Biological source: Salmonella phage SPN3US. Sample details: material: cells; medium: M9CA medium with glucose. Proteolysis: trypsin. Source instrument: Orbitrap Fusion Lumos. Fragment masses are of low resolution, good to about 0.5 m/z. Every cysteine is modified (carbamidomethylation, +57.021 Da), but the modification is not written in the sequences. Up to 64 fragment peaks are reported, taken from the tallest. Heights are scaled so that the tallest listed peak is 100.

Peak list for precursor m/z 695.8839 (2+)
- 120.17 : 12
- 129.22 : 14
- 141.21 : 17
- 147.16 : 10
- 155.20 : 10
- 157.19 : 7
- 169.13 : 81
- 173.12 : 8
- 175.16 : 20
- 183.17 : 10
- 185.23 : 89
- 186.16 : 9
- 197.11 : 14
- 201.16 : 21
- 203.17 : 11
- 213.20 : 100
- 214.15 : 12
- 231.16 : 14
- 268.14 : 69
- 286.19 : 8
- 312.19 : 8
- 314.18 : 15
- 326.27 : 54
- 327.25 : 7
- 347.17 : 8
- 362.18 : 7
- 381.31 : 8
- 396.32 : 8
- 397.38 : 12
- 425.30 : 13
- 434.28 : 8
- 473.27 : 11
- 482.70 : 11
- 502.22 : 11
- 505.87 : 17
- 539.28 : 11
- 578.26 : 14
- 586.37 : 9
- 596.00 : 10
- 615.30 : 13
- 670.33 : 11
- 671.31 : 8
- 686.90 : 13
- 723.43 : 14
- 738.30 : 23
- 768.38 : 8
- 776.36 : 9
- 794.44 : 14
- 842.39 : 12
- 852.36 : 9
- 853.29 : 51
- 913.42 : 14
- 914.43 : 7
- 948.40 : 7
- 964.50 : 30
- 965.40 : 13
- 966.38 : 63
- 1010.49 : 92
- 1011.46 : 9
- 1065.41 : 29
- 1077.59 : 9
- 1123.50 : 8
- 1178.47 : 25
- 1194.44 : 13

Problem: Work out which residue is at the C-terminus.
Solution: Lysine [K].

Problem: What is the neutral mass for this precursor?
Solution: 1389.753 Da, obtained as 2 × (m/z − 1.00728).

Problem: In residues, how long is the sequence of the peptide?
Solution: It has 13 residues.

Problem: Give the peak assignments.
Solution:
m/z 147.16: y1
m/z 347.17: y3
m/z 852.36: y8
m/z 966.38: y9
m/z 1065.41: y10
m/z 1178.47: y11
m/z 213.20: b2
m/z 326.27: b3
m/z 425.30: b4
m/z 539.28: b5
m/z 948.40: y9-H2O
m/z 185.23: a2
m/z 397.38: a4
m/z 686.90: p-H2O^2
m/z 120.17: immonium F

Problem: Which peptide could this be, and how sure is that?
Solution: VLIVNADDFGLSK
Confidence: confident
Lower-ranked matches: nothing close

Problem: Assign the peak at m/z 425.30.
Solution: The peak at m/z 425.30 is the ion b4, which here means the first 4 residues (VLIV), charge 1+.

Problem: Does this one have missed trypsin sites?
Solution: Zero missed sites.